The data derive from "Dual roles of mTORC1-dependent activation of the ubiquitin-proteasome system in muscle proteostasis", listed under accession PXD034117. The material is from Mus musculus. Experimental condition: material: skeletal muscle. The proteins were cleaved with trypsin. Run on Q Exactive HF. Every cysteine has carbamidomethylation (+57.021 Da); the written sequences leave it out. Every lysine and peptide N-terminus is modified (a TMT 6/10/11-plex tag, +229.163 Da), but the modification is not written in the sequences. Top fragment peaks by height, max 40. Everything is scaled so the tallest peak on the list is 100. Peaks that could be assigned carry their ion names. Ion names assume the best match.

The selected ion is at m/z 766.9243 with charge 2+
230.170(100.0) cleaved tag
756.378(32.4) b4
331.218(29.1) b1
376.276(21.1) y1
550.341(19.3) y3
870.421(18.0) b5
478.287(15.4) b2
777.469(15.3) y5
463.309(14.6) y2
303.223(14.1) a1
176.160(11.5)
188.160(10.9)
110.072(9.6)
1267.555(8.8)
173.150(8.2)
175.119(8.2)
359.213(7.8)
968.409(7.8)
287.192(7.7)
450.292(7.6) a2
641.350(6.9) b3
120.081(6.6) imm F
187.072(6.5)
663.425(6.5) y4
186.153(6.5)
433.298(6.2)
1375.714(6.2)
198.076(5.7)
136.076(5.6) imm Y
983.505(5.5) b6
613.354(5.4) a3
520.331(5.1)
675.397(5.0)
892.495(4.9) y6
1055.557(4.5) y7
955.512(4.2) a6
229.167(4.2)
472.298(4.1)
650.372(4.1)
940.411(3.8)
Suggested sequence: TFYDNLSSK
Match confidence: high, 99%
Elemental formula: C64[13C]8H111N13[15N]2O21 | Intensity explained: 71% | Bonds covered: 8 of 8 | From protein: Cytosolic 5'-nucleotidase 1A (Nt5c1a, A3KFX0) | Location: 29-37 | Protein's organism: Mus musculus